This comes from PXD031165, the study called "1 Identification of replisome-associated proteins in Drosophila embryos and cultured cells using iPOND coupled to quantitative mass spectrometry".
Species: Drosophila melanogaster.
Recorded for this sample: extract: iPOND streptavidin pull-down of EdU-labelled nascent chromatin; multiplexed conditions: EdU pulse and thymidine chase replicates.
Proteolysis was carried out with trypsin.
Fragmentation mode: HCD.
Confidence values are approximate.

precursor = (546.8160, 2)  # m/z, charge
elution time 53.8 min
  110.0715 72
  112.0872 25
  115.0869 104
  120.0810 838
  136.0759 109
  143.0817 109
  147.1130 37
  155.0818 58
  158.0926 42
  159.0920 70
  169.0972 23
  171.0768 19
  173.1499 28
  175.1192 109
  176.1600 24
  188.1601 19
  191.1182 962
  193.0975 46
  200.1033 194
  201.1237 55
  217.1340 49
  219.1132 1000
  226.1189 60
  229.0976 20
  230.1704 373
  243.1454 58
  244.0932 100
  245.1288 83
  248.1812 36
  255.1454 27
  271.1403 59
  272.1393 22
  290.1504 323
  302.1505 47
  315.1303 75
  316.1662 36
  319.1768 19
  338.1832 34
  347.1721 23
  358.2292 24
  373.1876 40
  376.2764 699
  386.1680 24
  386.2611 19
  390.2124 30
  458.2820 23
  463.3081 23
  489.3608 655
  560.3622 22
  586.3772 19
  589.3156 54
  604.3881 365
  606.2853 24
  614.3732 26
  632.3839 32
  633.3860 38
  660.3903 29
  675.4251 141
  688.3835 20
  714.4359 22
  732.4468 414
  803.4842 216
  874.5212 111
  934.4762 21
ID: AFAAGADIK[TMT6plex]
Posterior probability: 99%
Modifications: a TMT 6/10/11-plex tag on K9; Elemental formula: C47[13C]4H82N11[15N]O14; Error: -0.3 ppm; Matched intensity: 80%; Bonds covered: 7 of 8; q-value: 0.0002; Residues the ladder does not order: A1-F2
Fragment matches:
b(2): 219.11
a(2): 191.12
immonium F: 120.08
y(1): 376.28
y(2): 489.36
y(5): 732.45
intact tag: 230.17
y(3): 604.39
b(3): 290.15
y(6): 803.48
int(AAG): 200.10
y(4): 675.43
y(7): 874.52
int(AA): 143.08
int(AA-CO): 115.09
int(GAD): 244.09
int(AGAD): 315.13
int(AAGA): 271.14
int(FAAG): 347.17
y(5)-H2O: 714.44
b(3)-H2O: 272.14
y(3)-H2O: 586.38